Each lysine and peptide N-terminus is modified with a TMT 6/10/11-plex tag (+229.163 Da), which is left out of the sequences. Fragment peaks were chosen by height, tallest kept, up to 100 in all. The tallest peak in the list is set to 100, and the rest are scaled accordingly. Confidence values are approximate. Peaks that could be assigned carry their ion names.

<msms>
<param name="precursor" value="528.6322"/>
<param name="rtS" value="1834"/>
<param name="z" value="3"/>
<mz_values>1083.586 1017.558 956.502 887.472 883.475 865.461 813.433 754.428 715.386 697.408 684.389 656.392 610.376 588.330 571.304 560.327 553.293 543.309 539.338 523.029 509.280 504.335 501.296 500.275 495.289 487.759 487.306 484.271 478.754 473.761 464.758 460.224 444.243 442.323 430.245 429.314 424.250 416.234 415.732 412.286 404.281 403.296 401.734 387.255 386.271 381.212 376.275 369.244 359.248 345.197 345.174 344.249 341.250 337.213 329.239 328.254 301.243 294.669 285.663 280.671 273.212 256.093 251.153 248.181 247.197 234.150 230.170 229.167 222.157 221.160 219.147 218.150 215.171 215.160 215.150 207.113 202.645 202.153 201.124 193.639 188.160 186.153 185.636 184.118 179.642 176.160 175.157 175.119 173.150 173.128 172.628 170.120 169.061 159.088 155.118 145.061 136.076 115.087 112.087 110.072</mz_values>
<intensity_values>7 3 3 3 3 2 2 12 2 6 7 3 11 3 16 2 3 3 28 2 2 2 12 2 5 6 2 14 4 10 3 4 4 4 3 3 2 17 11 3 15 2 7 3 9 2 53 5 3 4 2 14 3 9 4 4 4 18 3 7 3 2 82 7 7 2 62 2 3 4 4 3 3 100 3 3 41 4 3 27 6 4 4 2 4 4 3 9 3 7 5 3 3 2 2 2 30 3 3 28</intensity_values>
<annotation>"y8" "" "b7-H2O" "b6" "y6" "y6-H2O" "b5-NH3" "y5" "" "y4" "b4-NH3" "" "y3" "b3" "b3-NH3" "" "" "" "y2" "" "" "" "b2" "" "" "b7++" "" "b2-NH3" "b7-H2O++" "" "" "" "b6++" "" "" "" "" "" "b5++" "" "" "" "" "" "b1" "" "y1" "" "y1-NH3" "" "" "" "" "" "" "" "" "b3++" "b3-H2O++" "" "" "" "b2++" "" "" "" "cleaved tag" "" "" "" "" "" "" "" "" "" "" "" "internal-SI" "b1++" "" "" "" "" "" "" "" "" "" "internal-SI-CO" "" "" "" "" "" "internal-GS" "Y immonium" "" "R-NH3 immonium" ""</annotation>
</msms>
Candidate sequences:
  RN[Deamidated]SIEGSAYK [0.99]
Modified residues: deamidation on N2
Formula: C63[13C]8H116N16[15N]2O22
Calculated mass: 1582.8721 Da
Mass error: +1.7 ppm
Share of listed intensity explained: 51%
Observed mass: 1582.875 Da
Stretches of unproven order: none

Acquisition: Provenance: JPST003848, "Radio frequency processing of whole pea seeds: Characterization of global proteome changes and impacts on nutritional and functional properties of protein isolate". The sample originates from Lathyrus oleraceus subsp. oleraceus. The sample: material: seed protein isolate. The sample was digested using trypsin. The fragmentation method was HCD, and the measurements were made on Q Exactive.